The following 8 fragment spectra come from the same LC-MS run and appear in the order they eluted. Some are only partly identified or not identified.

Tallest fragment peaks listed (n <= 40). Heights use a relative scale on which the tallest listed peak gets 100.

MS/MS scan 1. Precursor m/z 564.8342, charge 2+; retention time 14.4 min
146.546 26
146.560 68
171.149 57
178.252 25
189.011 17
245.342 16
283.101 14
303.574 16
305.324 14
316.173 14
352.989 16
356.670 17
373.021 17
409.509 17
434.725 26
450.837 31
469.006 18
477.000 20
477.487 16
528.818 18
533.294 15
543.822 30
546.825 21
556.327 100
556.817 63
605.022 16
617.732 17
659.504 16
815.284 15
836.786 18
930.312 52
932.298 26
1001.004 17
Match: unknown
Observed mass: 1127.654 Da

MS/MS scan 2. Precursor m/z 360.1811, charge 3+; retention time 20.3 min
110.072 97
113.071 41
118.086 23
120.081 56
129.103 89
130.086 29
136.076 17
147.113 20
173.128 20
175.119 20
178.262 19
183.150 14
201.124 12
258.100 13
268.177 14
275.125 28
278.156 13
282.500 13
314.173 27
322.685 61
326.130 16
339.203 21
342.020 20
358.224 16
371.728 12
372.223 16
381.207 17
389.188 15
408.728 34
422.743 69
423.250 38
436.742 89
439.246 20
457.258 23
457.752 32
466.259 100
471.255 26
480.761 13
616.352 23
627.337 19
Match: GMHHPIQMK
Certainty: probable, 85%
Lower-ranked matches: none
Theoretical neutral mass: 1077.5212 Da
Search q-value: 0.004
Observed mass: 1077.521 Da
Order not fixed by the main ion series: G1-H3, P5-Q7
Interpreted peaks:
147.11: y1
278.16: y2
616.35: y5
326.13: b3
129.10: y1-H2O
130.09: y1-NH3
389.19: y3-NH3
110.07: Imm-H

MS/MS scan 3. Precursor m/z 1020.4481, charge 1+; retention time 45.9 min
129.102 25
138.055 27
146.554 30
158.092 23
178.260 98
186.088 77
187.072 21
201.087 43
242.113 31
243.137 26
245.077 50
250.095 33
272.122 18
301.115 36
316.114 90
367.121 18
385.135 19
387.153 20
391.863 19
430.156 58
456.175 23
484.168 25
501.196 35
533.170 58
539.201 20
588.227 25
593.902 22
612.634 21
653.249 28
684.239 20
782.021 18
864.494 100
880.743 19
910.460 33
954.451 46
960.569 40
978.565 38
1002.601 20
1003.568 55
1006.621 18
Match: NADEASTAEL
Certainty: probable, 90%
Lower-ranked matches: none
Theoretical neutral mass: 1019.4407 Da
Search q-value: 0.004
Observed mass: 1019.441 Da
Order not fixed by the main ion series: N1-A2, T7-L10
Interpreted peaks:
186.09: b2
301.12: b3
430.16: b4
501.20: b5
588.23: b6
243.14: y2-H2O
484.17: b5-NH3
158.09: a2

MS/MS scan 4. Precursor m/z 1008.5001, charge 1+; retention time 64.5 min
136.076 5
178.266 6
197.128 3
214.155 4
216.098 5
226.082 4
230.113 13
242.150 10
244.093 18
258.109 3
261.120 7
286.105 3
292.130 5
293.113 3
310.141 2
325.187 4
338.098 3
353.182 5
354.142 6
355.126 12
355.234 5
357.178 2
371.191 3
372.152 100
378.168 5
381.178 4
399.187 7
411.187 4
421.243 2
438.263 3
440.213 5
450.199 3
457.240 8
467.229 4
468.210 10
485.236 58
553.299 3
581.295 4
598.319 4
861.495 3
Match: QELNLTGSF
Certainty: probable, 95%
Lower-ranked matches: none
Theoretical neutral mass: 1007.4924 Da
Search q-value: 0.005
Observed mass: 1007.493 Da
Order not fixed by the main ion series: Q1-E2, G7-F9
Interpreted peaks:
310.14: y3
411.19: y4
258.11: b2
371.19: b3
485.24: b4
598.32: b5
292.13: y3-H2O
467.23: b4-H2O
468.21: b4-NH3
581.30: b5-NH3
230.11: a2
457.24: a4
357.18: internal ELN

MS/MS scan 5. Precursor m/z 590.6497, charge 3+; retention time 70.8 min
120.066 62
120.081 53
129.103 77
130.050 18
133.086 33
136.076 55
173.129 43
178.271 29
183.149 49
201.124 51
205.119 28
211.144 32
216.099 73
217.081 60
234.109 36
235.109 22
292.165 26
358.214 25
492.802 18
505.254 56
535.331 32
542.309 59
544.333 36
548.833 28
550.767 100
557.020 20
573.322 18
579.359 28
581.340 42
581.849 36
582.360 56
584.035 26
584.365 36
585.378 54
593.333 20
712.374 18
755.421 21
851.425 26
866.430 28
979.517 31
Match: ISYKTEEKPIFSLNT
Certainty: secure, 99%
Lower-ranked matches: none
Theoretical neutral mass: 1768.9247 Da
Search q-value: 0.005
Observed mass: 1768.927 Da
Order not fixed by the main ion series: I1-S2, Y3-T5, P9-S12
Interpreted peaks:
120.07: y1
234.11: y2
201.12: b2
593.33: b5
851.43: b7
979.52: b8
712.37: b12++
216.10: y2-H2O
217.08: y2-NH3
173.13: a2
358.21: internal PIF
120.08: Imm-F
136.08: Imm-Y

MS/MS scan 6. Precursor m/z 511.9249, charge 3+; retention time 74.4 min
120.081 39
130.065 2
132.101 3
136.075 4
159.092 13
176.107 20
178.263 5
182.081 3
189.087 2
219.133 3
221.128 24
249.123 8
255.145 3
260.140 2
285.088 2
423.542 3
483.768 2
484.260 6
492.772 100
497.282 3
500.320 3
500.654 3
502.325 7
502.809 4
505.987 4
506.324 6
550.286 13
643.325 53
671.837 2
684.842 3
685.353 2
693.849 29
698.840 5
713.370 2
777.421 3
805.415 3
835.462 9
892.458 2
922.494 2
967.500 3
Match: FTWDPSRFPQPR
Certainty: probable, 90%
Lower-ranked matches: none
Theoretical neutral mass: 1532.7524 Da
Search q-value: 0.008
Observed mass: 1532.753 Da
Order not fixed by the main ion series: P5-F8, P9-R12
Interpreted peaks:
497.28: y4
492.77: y8++
550.29: y9++
643.33: y10++
693.85: y11++
249.12: b2
255.15: y2-NH3
483.77: y8-H2O++
484.26: y8-NH3++
684.84: y11-H2O++
221.13: a2
713.37: internal PSRFPQ
120.08: Imm-F
159.09: Imm-W

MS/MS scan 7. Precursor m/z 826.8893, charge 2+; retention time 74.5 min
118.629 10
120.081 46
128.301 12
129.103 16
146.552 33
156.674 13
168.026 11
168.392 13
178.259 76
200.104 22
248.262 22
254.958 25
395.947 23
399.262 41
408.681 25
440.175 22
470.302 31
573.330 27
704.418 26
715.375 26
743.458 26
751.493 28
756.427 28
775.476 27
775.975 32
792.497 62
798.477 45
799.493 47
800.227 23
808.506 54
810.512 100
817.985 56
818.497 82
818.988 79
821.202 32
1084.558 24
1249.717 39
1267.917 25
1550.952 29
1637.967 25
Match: none found
Observed mass: 1651.764 Da

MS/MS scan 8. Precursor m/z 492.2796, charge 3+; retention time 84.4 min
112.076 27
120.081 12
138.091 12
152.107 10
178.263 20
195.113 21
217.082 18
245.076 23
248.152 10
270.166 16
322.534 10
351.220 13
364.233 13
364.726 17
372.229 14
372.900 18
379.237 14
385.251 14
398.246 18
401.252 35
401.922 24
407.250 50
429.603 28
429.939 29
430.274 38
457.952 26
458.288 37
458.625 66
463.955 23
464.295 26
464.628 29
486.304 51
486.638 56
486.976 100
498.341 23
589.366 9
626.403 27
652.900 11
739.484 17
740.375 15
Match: no peptide assigned
Observed mass: 1473.817 Da

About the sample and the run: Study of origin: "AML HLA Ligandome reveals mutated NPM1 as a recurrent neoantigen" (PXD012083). The origin of the sample is Homo sapiens. The sample: clinical group: acute myeloid leukemia; extract: HLA-bound peptides (immunoprecipitation). Sample preparation did not include digestion with a protease. Ions fragmented via HCD.